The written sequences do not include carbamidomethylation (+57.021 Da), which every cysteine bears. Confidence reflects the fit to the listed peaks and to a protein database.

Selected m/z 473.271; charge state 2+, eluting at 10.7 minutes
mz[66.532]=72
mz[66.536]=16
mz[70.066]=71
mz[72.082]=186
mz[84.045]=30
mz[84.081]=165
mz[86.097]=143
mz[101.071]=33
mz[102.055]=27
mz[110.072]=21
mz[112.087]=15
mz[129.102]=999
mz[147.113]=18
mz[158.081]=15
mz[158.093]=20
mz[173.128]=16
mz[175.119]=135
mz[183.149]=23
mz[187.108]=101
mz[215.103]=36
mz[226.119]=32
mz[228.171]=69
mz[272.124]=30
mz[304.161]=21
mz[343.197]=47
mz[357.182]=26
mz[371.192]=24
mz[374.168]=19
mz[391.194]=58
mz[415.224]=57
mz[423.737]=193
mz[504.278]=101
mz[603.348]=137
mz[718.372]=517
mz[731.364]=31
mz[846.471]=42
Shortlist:
#1 VKDVLSER 99%
Mods: none
Formula: C40H72N12O14
Matched intensity: 60%
From protein: Type IV pilus secretin PilQ (pilQ, Q1D0B4)
Position in protein: 594-601
Precursor neutral mass: 944.527 Da
Order not fixed by the main ion series: none
Fragment annotation:
- immonium V, 72.082
- immonium E-H2O, 84.045
- immonium K-NH3, 84.081
- immonium L/I, 86.097
- immonium E, 102.055
- immonium R-NH3, 112.087
- y1-NH3, 158.093
- y1, 175.119
- internal-DV-CO, 187.108
- internal-DV, 215.103
- b2, 228.171
- y2, 304.161
- b3, 343.197
- y3-NH3, 374.168
- y3, 391.194
- y7-NH3^2, 415.224
- y7^2, 423.737
- y4, 504.278
- y5, 603.348
- y6, 718.372
- y7, 846.471

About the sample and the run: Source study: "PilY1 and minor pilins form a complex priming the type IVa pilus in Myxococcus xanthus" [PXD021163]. The sample was sourced from Myxococcus xanthus DK 1622. Experimental condition: strain: DK1622 derivative. The protease used was trypsin. These spectra were measured on Q Exactive.